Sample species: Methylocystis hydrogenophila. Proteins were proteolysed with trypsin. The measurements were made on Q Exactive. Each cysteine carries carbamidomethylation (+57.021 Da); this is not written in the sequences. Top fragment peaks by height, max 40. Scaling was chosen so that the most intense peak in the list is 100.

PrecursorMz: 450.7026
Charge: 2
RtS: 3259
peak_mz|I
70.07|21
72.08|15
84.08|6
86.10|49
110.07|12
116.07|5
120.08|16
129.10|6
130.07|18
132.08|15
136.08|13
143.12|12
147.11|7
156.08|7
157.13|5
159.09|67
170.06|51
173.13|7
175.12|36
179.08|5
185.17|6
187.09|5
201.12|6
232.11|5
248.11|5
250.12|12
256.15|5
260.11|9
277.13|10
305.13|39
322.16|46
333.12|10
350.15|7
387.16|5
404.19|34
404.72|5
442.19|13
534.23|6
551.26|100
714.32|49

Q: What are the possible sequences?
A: WYFGGDR (almost certain)

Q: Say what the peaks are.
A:
ion	m/z
F immonium	120.08
Y immonium	136.08
W immonium	159.09
y1	175.12
a2	322.16
b2	350.15
y4-NH3	387.16
y4	404.19
prec-NH3^2	442.19
y5-NH3	534.23
y5	551.26
y6	714.32

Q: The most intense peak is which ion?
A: Peak m/z 551.26 -> y5: the last 5 residues (FGGDR), charge 1+.

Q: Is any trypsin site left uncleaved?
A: None were missed.

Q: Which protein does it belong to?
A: Cytochrome-c peroxidase (EHO51_08625, A0A3G8M7K4, Methylocystis rosea), residues 197 to 203; the same sequence is also encoded elsewhere (other genes: 1).

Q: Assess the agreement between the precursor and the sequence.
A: The error is -2.2 ppm relative to the theoretical m/z of 450.7036.